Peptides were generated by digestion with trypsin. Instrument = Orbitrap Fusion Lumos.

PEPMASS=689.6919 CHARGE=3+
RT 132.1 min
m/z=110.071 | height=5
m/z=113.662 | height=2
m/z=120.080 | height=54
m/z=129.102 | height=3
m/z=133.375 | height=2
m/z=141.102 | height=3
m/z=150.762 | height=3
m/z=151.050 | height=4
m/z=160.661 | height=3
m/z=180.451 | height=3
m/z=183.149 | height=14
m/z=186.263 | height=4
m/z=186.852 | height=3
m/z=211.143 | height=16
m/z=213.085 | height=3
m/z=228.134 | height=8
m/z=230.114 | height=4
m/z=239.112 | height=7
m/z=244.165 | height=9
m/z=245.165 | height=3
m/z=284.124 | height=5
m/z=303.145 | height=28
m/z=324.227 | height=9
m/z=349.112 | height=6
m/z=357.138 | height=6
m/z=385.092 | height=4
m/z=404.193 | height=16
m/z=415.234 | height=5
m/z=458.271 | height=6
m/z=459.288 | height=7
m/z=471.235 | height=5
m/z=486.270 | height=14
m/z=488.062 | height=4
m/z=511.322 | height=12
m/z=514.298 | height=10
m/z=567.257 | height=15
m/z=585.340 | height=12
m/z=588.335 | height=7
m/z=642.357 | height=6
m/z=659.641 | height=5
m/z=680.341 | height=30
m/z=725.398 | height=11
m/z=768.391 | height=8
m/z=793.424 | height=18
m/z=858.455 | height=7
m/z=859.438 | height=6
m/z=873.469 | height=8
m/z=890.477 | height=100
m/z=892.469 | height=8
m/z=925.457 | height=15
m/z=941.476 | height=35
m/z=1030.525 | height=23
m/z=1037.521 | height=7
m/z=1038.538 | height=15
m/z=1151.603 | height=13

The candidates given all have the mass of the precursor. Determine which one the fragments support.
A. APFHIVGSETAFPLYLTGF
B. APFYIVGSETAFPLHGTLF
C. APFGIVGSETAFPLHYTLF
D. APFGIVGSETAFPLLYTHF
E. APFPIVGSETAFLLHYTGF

The peptide is APFGIVGSETAFPLLYTHF (D). Series b and y, matched ions: 0 for A, 0 for B, 7 for C, 10 for D and 0 for E.

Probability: 0.99
Explained peaks:
- 110.07: H immonium
- 120.08: F immonium
- 141.10: a(2)
- 183.15: int. PL-CO
- 211.14: int. PL
- 239.11: int. TH
- 303.15: y(2)
- 324.23: int. PLL
- 404.19: y(3)
- 415.23: int. PFGI
- 486.27: b(5)
- 567.26: y(4)
- 585.34: b(6)
- 588.34: int. PLLYT
- 642.36: b(7)
- 680.34: y(5)
- 725.40: int. PLLYTH
- 793.42: y(6)
- 890.48: y(7)
- 941.48: b(10)-H2O
- 1030.53: b(11)